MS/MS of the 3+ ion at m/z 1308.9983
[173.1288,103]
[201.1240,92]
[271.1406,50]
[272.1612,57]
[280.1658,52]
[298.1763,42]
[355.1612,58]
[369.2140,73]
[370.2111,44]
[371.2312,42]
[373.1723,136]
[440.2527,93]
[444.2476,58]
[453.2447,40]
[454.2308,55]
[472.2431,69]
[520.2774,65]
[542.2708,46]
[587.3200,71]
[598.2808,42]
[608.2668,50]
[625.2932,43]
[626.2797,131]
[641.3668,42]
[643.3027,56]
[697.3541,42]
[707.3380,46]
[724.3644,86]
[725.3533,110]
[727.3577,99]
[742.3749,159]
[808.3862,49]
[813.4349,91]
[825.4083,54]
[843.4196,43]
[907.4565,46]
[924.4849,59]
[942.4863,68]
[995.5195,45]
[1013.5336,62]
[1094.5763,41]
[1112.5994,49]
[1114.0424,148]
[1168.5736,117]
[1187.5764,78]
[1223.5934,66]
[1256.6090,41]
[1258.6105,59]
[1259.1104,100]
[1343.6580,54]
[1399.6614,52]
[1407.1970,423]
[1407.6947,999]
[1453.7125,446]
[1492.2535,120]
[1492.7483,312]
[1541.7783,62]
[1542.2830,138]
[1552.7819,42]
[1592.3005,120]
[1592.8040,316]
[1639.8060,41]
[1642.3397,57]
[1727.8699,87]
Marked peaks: y(4) 520.28, y(6) 813.43, y(9) 1168.57, y(12) 1453.71, y(12)^2+ 727.36, y(13) 1552.78, y(14) 1639.81, y(20)^2+ 1114.04, y(21)^2+ 1187.58, y(23)^2+ 1258.61, y(26)^2+ 1407.20, y(28)^2+ 1492.25, y(29)^2+ 1541.78, y(30)^2+ 1592.30, b(2) 201.12, b(4) 373.17, b(5) 472.24, b(7) 643.30, b(8) 742.37, b(9) 843.42, b(10) 942.49, b(11) 1013.53, b(12) 1112.60, b(4)-H2O 355.16, b(5)-H2O 454.23, b(7)-H2O 625.29, b(7)-NH3 626.28, b(8)-H2O 724.36, b(8)-NH3 725.35, b(9)-H2O 825.41, b(10)-H2O 924.48, b(11)-H2O 995.52, b(12)-H2O 1094.58, a(2) 173.13, a(5) 444.25, int VGN 271.14, int TVA 272.16, int VPT-H2O 280.17, int VPT 298.18, int AVPT 369.21, int VGNV 370.21, int VTVA 371.23, int PTVAA 440.25, int PTVAAF 587.32, y(23)^2+ isotope 1259.11, y(26)^2+ isotope 1407.69, y(28)^2+ isotope 1492.75, y(29)^2+ isotope 1542.28, y(30)^2+ isotope 1592.80
Ranked matches:
  SLGDVGNVTVAVPTVAAFPNTSSTSVPTSPEEHRPFEK, 90%
Modifications: none
Monoisotopic mass: 3923.9541 Da
Mass error: +4.8 ppm
Backbone bonds with an ion: 18 of 37
Protein: Insulin receptor (INSR, P06213)
Position in protein: 763-800
Organism: Homo sapiens
Observed mass: 3923.973 Da
Residues the ladder does not order: S1-L2, G3-D4, G6-N7, P13-V15, P19-T24, P27-S29, P30-E32, H33-R34, P35-K38

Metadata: Taxon: Homo sapiens. Sample details: strain: HepG2; material: cells; genotype: ectopic expression of FLAG-tagged insulin receptor; extract: anti-FLAG immunoprecipitation of insulin receptor, on-bead trypsin digest. Proteolysis was carried out with trypsin. Precursors were fragmented using HCD; instrument: Orbitrap Fusion Lumos.